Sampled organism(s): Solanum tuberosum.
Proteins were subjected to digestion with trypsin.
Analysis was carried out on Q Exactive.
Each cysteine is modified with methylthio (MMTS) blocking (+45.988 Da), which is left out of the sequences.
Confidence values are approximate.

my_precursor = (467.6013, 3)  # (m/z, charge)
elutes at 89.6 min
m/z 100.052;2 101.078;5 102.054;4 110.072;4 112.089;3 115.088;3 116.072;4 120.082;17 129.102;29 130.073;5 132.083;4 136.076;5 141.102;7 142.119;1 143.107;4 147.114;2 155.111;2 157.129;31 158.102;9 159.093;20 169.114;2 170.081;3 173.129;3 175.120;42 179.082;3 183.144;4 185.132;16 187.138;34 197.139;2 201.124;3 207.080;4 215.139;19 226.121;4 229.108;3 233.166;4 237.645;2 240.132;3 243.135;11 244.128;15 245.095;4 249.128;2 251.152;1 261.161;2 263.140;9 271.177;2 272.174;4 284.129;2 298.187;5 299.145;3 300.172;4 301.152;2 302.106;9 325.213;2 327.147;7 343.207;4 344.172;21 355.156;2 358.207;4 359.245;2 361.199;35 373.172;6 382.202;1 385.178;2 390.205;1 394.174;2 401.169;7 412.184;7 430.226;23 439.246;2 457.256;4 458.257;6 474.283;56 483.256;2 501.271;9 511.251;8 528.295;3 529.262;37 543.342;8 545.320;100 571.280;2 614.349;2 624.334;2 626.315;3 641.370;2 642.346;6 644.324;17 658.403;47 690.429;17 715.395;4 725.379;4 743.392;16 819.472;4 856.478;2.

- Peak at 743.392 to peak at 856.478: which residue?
  The spacing comes out at 113.086. That corresponds to leucine or isoleucine (L/I), residue mass 113.084.

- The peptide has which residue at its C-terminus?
  Arginine, written R.

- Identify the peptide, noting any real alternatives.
  TIKDEGVLALWR 99%

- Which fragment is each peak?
  y1 = 175.120, y2 = 361.199, y3 = 474.283, y3²⁺ = 237.645, y4 = 545.320, y5 = 658.403, b2 = 215.139, b4 = 458.257, b6 = 644.324, b7 = 743.392, b8 = 856.478, y2-NH3 = 344.172, y3-NH3 = 457.256, y4-NH3 = 528.295, y5-NH3 = 641.370, b6-H2O = 626.315, b7-H2O = 725.379, a7 = 715.395, int. KD = 244.128, int. LW-CO = 272.174, int. LW = 300.172, int. KDE = 373.172, int. DEGV = 401.169, imm. E = 102.054, imm. R-NH3 = 112.089, imm. W = 159.093